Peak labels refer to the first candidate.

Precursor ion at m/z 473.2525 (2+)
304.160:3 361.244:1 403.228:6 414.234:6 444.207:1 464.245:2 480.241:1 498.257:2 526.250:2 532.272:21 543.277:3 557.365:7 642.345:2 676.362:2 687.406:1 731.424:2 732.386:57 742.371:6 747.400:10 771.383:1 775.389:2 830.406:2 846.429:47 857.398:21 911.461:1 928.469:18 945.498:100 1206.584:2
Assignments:
ion	m/z
y2+	304.160
y3+	403.228
b3+	414.234
int NK[Lactyl]E	444.207
parent-H2O++	464.245
b4-NH3+	526.250
y4+	532.272
b4+	543.277
b5+	642.345
y5+	732.386
b6+	771.383
y6+	846.429
parent+	945.498
Matches:
1) VNK[Lactyl]EVER: 0.90
Theoretical neutral mass: 944.4927 Da
Mass error: -2.4 ppm
Matched intensity: 76%
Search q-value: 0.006
Protein: Glutamine amidotransferase-like class 1 domain-containing protein 3, mitochondrial (Gatd3, Q9D172)
Protein positions: 153-159
Organism: Mus musculus
Neutral mass: 944.490 Da

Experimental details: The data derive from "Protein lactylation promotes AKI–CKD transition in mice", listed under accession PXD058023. Derived from Mus musculus. Sample details: material: kidney. Digestion was done with trypsin. Instrument used: timsTOF Pro. The peak lists were processed by MaxQuant, which moves fragments of known charge to their 1+ m/z.